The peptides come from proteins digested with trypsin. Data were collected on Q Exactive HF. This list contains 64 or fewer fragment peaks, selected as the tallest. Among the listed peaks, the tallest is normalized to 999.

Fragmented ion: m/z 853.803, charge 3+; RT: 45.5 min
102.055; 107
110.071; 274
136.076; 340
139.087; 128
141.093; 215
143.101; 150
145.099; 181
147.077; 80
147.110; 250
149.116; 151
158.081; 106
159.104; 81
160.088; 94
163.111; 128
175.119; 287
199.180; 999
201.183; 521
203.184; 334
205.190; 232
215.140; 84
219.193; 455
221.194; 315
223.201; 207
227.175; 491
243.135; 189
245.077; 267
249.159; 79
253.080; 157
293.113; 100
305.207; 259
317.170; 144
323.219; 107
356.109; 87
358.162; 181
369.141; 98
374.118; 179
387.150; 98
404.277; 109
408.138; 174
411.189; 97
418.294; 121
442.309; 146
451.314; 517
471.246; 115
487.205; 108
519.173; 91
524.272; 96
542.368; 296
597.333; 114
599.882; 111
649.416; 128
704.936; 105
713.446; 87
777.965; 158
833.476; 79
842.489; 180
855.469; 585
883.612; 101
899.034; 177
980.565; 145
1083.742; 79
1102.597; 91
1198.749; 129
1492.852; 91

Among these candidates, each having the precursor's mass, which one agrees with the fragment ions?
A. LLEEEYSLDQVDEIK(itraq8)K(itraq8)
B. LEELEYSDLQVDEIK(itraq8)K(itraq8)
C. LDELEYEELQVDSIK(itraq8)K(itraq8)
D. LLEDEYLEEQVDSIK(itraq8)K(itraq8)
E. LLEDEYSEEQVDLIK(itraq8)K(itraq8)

Result: D, LLEDEYLEEQVDSIK(itraq8)K(itraq8). The b and y ions that match come to 5 for A, 4 for B, 13 for C, 16 for D and 8 for E.

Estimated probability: 0.99
Interpreted peaks: imm(E) at 102.055 | imm(Y) at 136.076 | a2 at 199.180 | b2 at 227.175 | int EDE-H2O at 356.109 | int LED at 358.162 | int EEQ-H2O at 369.141 | int EDE at 374.118 | int EEQ at 387.150 | int DEY at 408.138 | y2++ at 442.309 | y1 at 451.314 | b4 at 471.246 | int LEDE at 487.205 | y4++ at 542.368 | y5++ at 599.882 | y6++ at 649.416 | y7-NH3++ at 704.936 | y7++ at 713.446 | y8++ at 777.965 | y9-H2O++ at 833.476 | y9++ at 842.489 | y2 at 883.612 | y10++ at 899.034 | y11++ at 980.565 | y4 at 1083.742 | y13++ at 1102.597 | y5 at 1198.749